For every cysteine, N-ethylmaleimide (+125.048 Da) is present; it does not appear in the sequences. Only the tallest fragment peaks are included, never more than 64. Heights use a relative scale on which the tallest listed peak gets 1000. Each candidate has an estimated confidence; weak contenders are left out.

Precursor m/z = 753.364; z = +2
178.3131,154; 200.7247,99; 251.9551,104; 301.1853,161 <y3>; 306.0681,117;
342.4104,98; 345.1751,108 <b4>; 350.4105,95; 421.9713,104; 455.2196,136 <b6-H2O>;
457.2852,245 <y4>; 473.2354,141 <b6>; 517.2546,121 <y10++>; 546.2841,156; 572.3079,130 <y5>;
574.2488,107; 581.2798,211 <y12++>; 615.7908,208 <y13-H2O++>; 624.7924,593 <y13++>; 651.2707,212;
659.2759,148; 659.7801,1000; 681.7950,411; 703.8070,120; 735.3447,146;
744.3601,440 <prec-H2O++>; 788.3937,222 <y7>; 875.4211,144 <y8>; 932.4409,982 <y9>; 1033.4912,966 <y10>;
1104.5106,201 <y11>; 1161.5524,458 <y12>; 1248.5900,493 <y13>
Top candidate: SGISGATGSSEDRPGK (99%)
Calculated mass: 1504.7118 Da; Share of listed intensity explained: 66%; Cleavages seen: 10 of 15; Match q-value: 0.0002; Observed mass: 1504.713 Da

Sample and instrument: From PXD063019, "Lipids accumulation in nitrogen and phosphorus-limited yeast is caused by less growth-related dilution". Species in the dataset: Yarrowia lipolytica and Rhodotorula toruloides. Sample details: strain: IFO0880; material: cells; method: label-free data-dependent acquisition, Orbitrap Fusion Lumos. Protease for the digest: trypsin. The method of fragmentation was HCD.